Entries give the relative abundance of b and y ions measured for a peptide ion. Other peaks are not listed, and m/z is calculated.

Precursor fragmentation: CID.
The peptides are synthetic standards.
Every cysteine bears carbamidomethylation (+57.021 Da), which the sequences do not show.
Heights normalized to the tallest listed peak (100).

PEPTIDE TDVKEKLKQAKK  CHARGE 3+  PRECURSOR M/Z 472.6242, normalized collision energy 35
> 147.113 : 6 = y1
> 217.082 : 11 = b2
> 407.737 : 3 = b7++
> 422.292 : 6 = y7++
> 444.245 : 6 = b4
> 486.814 : 11 = y8++
> 535.814 : 11 = b9++
> 550.861 : 14 = y9++
> 571.332 : 9 = b10++
> 573.288 : 9 = b5
> 600.395 : 100 = y10++
> 602.398 : 6 = y5
> 635.380 : 69 = b11++
> 657.909 : 3 = y11++

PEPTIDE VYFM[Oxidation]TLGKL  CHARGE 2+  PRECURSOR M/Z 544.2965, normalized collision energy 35
> 215.655 : 5 = y4++
> 260.197 : 5 = y2
> 263.139 : 19 = b2
> 317.218 : 11 = y3
> 410.207 : 6 = b3
> 413.231 : 100 = y7++
> 430.302 : 7 = y4
> 478.749 : 48 = b8++
> 494.762 : 8 = y8++
> 531.350 : 13 = y5
> 557.243 : 12 = b4
> 658.291 : 8 = b5
> 678.385 : 7 = y6
> 771.375 : 25 = b6
> 825.454 : 65 = y7
> 828.396 : 15 = b7
> 956.491 : 30 = b8
> 988.517 : 4 = y8

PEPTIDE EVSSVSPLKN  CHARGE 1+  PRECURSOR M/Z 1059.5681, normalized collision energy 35
> 316.150 : 3 = b3
> 471.293 : 100 = y4
> 502.251 : 3 = b5
> 558.325 : 59 = y5
> 589.283 : 3 = b6
> 657.393 : 23 = y6
> 686.336 : 9 = b7
> 744.425 : 14 = y7
> 799.420 : 28 = b8
> 831.457 : 61 = y8
> 927.515 : 68 = b9
> 930.525 : 29 = y9

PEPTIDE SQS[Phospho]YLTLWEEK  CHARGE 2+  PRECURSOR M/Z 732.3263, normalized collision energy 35
> 216.098 : 8 = b2
> 276.155 : 9 = y2
> 383.096 : 5 = b3
> 403.208 : 2 = y6++
> 405.198 : 34 = y3
> 546.160 : 5 = b4
> 591.277 : 98 = y4
> 659.244 : 14 = b5
> 688.810 : 18 = y10++
> 704.361 : 61 = y5
> 760.291 : 3 = b6
> 805.409 : 100 = y6
> 873.375 : 6 = b7
> 918.493 : 57 = y7
> 1059.455 : 8 = b8
> 1081.556 : 26 = y8
> 1188.497 : 3 = b9
> 1248.555 : 37 = y9
> 1317.540 : 4 = b10

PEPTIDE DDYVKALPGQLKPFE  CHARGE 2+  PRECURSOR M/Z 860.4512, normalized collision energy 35
> 295.129 : 3 = y2
> 392.182 : 19 = y3
> 394.124 : 17 = b3
> 458.250 : 2 = y8++
> 480.245 : 1 = b9++
> 493.193 : 14 = b4
> 520.277 : 8 = y4
> 544.275 : 2 = b10++
> 600.817 : 1 = b11++
> 614.358 : 8 = y11++
> 621.288 : 6 = b5
> 633.361 : 6 = y5
> 663.893 : 3 = y12++
> 664.864 : 5 = b12++
> 692.325 : 21 = b6
> 713.390 : 10 = b13++
> 745.424 : 19 = y13++
> 761.419 : 5 = y6
> 786.925 : 30 = b14++
> 802.938 : 14 = y14++
> 805.409 : 55 = b7
> 818.441 : 9 = y7
> 902.462 : 4 = b8
> 915.493 : 100 = y8
> 959.483 : 4 = b9
> 1028.578 : 26 = y9
> 1087.542 : 8 = b10
> 1099.615 : 33 = y10
> 1200.626 : 12 = b11
> 1227.710 : 15 = y11
> 1326.778 : 1 = y12
> 1328.721 : 45 = b12

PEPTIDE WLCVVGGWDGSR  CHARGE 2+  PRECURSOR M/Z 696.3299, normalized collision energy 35
> 262.151 : 2 = y2
> 300.171 : 12 = b2
> 319.172 : 10 = y3
> 339.154 : 1 = y6++
> 434.199 : 12 = y4
> 460.201 : 24 = b3
> 546.748 : 20 = y10++
> 559.270 : 19 = b4
> 603.290 : 4 = y11++
> 620.279 : 8 = y5
> 658.338 : 41 = b5
> 677.300 : 31 = y6
> 715.360 : 10 = b6
> 734.322 : 100 = y7
> 772.381 : 3 = b7
> 833.390 : 63 = y8
> 932.458 : 28 = y9
> 958.460 : 6 = b8
> 1073.487 : 9 = b9
> 1092.489 : 62 = y10
> 1130.509 : 2 = b10
> 1205.573 : 2 = y11
> 1217.541 : 2 = b11

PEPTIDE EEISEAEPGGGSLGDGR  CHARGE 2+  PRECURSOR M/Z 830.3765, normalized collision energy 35
> 372.177 : 2 = b3
> 404.189 : 2 = y4
> 459.209 : 2 = b4
> 501.236 : 1 = y11++
> 517.273 : 2 = y5
> 588.251 : 3 = b5
> 601.276 : 1 = y13++
> 604.305 : 2 = y6
> 644.792 : 2 = y14++
> 659.288 : 9 = b6
> 661.326 : 3 = y7
> 701.334 : 6 = y15++
> 718.348 : 3 = y8
> 775.369 : 4 = y9
> 788.331 : 30 = b7
> 872.422 : 100 = y10
> 885.384 : 1 = b8
> 942.405 : 2 = b9
> 999.427 : 2 = b10
> 1001.465 : 17 = y11
> 1056.448 : 2 = b11
> 1072.502 : 11 = y12
> 1143.480 : 2 = b12
> 1201.544 : 4 = y13
> 1256.564 : 2 = b13
> 1288.576 : 6 = y14
> 1428.613 : 2 = b15

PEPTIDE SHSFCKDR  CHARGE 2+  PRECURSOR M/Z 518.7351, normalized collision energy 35
> 175.119 : 13 = y1
> 225.098 : 51 = b2
> 230.103 : 2 = b4++
> 290.146 : 4 = y2
> 312.130 : 8 = b3
> 406.690 : 5 = y6++
> 418.241 : 6 = y3
> 431.679 : 2 = b7++
> 459.199 : 3 = b4
> 475.219 : 28 = y7++
> 578.271 : 10 = y4
> 619.229 : 2 = b5
> 725.340 : 45 = y5
> 747.324 : 3 = b6
> 812.372 : 100 = y6
> 862.351 : 16 = b7

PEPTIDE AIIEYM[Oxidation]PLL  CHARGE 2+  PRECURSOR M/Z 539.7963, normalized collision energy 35
> 185.128 : 8 = b2
> 245.186 : 14 = y2
> 298.213 : 8 = b3
> 342.239 : 89 = y3
> 427.255 : 28 = b4
> 489.274 : 83 = y4
> 590.318 : 58 = b5
> 652.337 : 19 = y5
> 737.354 : 100 = b6
> 781.380 : 14 = y6
> 834.407 : 31 = b7
> 894.464 : 11 = y7
> 947.491 : 83 = b8

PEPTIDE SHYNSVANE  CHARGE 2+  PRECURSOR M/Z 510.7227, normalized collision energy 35
> 148.060 : 3 = y1
> 262.103 : 13 = y2
> 333.140 : 11 = y3
> 344.656 : 2 = b6++
> 380.175 : 3 = b7++
> 388.162 : 2 = b3
> 432.209 : 6 = y4
> 437.196 : 18 = b8++
> 467.207 : 2 = y8++
> 502.204 : 100 = b4
> 519.241 : 2 = y5
> 589.237 : 1 = b5
> 688.305 : 21 = b6
> 759.342 : 29 = b7
> 873.385 : 16 = b8

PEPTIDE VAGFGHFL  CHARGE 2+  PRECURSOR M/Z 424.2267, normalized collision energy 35
> 132.102 : 1 = y1
> 171.113 : 29 = b2
> 228.134 : 5 = b3
> 279.170 : 1 = y2
> 339.174 : 7 = y6++
> 358.679 : 8 = b7++
> 375.203 : 9 = b4
> 416.229 : 1 = y3
> 473.251 : 13 = y4
> 569.283 : 2 = b6
> 620.319 : 6 = y5
> 677.341 : 100 = y6
> 716.352 : 3 = b7
> 748.378 : 14 = y7